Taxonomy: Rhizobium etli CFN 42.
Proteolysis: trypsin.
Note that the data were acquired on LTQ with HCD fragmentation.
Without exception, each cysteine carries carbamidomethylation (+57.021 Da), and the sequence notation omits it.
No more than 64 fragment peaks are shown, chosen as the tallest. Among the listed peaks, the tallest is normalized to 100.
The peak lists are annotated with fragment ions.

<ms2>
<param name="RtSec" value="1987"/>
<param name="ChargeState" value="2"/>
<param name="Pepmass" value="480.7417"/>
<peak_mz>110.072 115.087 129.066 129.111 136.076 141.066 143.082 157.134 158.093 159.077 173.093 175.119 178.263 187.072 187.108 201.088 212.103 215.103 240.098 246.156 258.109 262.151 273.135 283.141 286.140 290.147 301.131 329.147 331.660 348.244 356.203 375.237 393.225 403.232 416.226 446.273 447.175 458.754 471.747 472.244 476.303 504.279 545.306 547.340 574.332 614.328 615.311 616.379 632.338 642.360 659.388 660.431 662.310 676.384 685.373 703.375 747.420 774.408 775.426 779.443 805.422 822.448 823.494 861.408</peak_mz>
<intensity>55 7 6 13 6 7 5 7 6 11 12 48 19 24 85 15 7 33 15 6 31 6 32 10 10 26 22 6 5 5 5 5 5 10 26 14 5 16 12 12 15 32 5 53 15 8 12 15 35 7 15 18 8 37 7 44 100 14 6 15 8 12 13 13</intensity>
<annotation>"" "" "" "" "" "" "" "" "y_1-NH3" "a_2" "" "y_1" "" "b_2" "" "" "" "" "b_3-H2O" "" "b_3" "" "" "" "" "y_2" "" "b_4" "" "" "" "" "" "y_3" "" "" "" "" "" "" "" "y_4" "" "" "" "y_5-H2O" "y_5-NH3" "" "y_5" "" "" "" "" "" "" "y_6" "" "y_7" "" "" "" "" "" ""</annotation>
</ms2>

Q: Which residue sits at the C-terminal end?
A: Residue: arginine (R).

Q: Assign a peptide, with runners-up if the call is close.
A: ADAAQTLDR, 0.99

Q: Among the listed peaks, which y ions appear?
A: y1, y2, y3, y4, y5, y6 and y7.